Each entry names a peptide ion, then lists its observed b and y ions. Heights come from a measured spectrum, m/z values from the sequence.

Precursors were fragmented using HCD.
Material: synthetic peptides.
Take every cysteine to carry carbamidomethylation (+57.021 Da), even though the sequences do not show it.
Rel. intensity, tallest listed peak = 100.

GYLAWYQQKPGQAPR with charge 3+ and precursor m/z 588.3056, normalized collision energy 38
175.119	10	y1
221.092	30	b2
272.172	7	y2
313.174	4	y6(2+)
334.176	17	b3
343.209	5	y3
377.222	4	y7(2+)
405.213	2	b4
471.267	2	y4
528.289	8	y5
569.788	2	b9(2+)
586.812	10	y10(2+)
591.293	1	b5
625.342	100	y6
679.852	6	y11(2+)
715.370	6	y12(2+)
746.373	1	b13(2+)
753.437	19	y7
771.912	1	y13(2+)
881.495	18	y8
1009.554	10	y9
1172.617	7	y10

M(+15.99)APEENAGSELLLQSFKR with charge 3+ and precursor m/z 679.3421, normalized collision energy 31
175.119	23	y1
219.080	52	b2
269.161	1	y4(2+)
303.214	7	y2
316.133	3	b3
333.190	3	y5(2+)
389.732	9	y6(2+)
445.175	2	b4
446.274	5	y7(2+)
450.282	8	y3
502.816	6	y8(2+)
537.314	34	y4
567.338	2	y9(2+)
574.218	2	b5
610.854	2	y10(2+)
639.364	11	y11(2+)
665.373	54	y5
674.883	10	y12(2+)
688.261	2	b6
731.904	15	y13(2+)
759.298	1	b7
778.457	59	y6
796.426	23	y14(2+)
816.319	2	b8
860.947	15	y15(2+)
891.541	37	y7
909.473	100	y16(2+)
944.992	6	y17(2+)
1004.625	16	y8
1032.394	3	b10
1133.668	9	y9
1145.478	2	b11
1220.700	9	y10
1277.721	24	y11
1348.758	9	y12
1462.801	5	y13
1591.844	5	y14
1720.886	1	y15

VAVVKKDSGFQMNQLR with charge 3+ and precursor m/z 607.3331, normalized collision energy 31
171.113	100	b2
175.119	22	y1
265.656	1	y4(2+)
270.181	44	b3
288.203	13	y2
331.176	4	y5(2+)
369.250	6	b4
370.737	1	b7(2+)
395.205	5	y6(2+)
414.253	1	b8(2+)
416.262	15	y3
468.740	3	y7(2+)
497.250	1	y8(2+)
497.345	1	b5
530.305	64	y4
540.766	1	y9(2+)
580.327	8	b11(2+)
598.280	1	y10(2+)
625.440	1	b6
645.847	2	b12(2+)
661.345	91	y5
662.327	46	y11(2+)
702.869	2	b13(2+)
726.375	54	y12(2+)
740.466	4	b7
766.898	4	b14(2+)
775.909	51	y13(2+)
789.404	42	y6
825.443	46	y14(2+)
827.499	1	b8
860.962	25	y15(2+)
884.520	3	b9
936.472	4	y7
993.493	5	y8
1031.588	5	b10
1080.526	8	y9
1159.647	2	b11
1195.552	13	y10
1323.647	7	y11
1451.742	1	y12

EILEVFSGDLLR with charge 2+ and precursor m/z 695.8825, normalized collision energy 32
175.119	10	y1
243.134	67	b2
288.203	2	y2
356.218	11	b3
401.287	14	y3
404.222	1	y7(2+)
485.261	14	b4
516.314	2	y4
573.336	18	y5
584.329	3	b5
660.367	39	y6
731.397	1	b6
807.436	100	y7
906.504	63	y8
1035.547	43	y9
1148.631	34	y10
1261.715	1	y11

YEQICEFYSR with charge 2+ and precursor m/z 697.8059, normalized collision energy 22
175.119	5	y1
262.151	20	y2
293.113	46	b2
421.172	69	b3
425.214	24	y3
431.182	4	y6(2+)
487.724	2	y7(2+)
534.256	23	b4
551.753	52	y8(2+)
572.283	22	y4
616.274	7	y9(2+)
694.286	7	b5
701.325	27	y5
823.329	5	b6
861.356	100	y6
970.398	5	b7
974.440	53	y7
1102.499	46	y8
1133.461	3	b8
1220.493	1	b9
1231.541	4	y9

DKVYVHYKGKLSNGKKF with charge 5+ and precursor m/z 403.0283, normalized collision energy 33
166.086	72	y1
240.152	13	y4(2+)
244.129	63	b2
294.181	63	y2
326.863	6	y9(3+)
340.690	23	y6(2+)
343.198	54	b3
371.698	14	b6(2+)
397.232	37	y7(2+)
406.893	5	b10(3+)
422.276	9	y3
423.915	33	y11(3+)
469.602	100	y12(3+)
473.598	19	b12(3+)
479.298	28	y4
489.790	21	y9(2+)
502.624	48	y13(3+)
506.261	48	b4
517.277	7	b8(2+)
553.838	24	y10(2+)
556.979	47	y14(3+)
593.341	15	y5
605.329	19	b5
609.835	5	b10(2+)
635.369	34	y11(2+)
680.373	29	y6
703.899	18	y12(2+)
742.388	7	b6
793.457	10	y7
978.573	4	y9

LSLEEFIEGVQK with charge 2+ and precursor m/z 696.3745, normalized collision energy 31
147.113	30	y1
201.123	69	b2
275.171	17	y2
431.261	49	y4
443.250	16	b4
560.304	69	y5
572.293	10	b5
673.388	70	y6
719.361	9	b6
820.456	77	y7
949.499	100	y8
1078.542	100	y9
1191.626	36	y10
1278.658	35	y11

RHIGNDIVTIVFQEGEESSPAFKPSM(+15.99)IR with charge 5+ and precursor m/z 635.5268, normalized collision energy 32
175.119	14	y1
288.203	2	y2
289.662	4	b5(2+)
294.167	7	b2
310.165	2	y5(2+)
336.186	2	b9(3+)
347.175	100	b6(2+)
354.864	8	y9(3+)
374.213	5	y6(2+)
403.717	49	b7(2+)
406.903	1	b11(3+)
407.251	8	b3
435.238	1	y3
447.747	4	y7(2+)
453.251	42	b8(2+)
464.273	2	b4
483.266	5	y8(2+)
503.775	97	b9(2+)
531.792	55	y9(2+)
560.317	34	b10(2+)
575.308	21	y10(2+)
578.316	5	b5
609.851	35	b11(2+)
618.824	36	y11(2+)
619.323	95	y5
683.345	30	y12(2+)
693.343	40	b6
747.415	21	b13(2+)
747.418	21	y6
747.867	13	y13(2+)
776.377	59	y14(2+)
806.427	26	b7
840.898	35	y15(2+)
894.487	8	y7
904.928	9	y16(2+)
905.495	16	b8
965.524	4	y8
978.462	6	y17(2+)
1006.543	16	b9
1062.576	18	y9
1119.627	13	b10
1149.609	4	y10
1218.695	7	b11
1236.641	3	y11
1365.764	2	b12

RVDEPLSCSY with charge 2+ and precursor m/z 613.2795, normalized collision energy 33
182.081	58	y1
256.177	3	b2
269.113	54	y2
299.153	17	b5(2+)
355.695	10	b6(2+)
371.204	41	b3
399.211	10	b7(2+)
429.144	14	y3
500.246	100	b4
516.176	2	y4
597.299	39	b5
710.383	85	b6
726.313	9	y6
797.415	58	b7
957.446	36	b8
1044.478	16	b9

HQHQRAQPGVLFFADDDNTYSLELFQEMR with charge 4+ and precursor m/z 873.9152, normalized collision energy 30
175.119	52	y1
266.125	18	b2
306.159	25	y2
435.202	27	y3
443.723	18	b7(2+)
520.760	19	b9(2+)
563.261	37	y4
570.294	33	b10(2+)
578.294	14	b15(3+)
626.837	47	b11(2+)
700.371	74	b12(2+)
710.329	100	y5
726.675	55	b19(3+)
758.380	17	b6
773.905	35	b13(2+)
809.423	37	b14(2+)
823.413	76	y6
866.937	35	b15(2+)
886.439	19	b7
952.456	99	y7
981.964	35	b17(2+)
1038.985	42	b18(2+)
1065.540	55	y8
1089.509	41	b19(2+)
1152.572	85	y9
1315.635	63	y10

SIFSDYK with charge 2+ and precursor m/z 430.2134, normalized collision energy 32
147.113	19	y1
201.123	23	b2
310.176	84	y2
330.155	1	y5(2+)
348.192	1	b3
425.203	17	y3
512.235	29	y4
659.304	100	y5
772.388	1	y6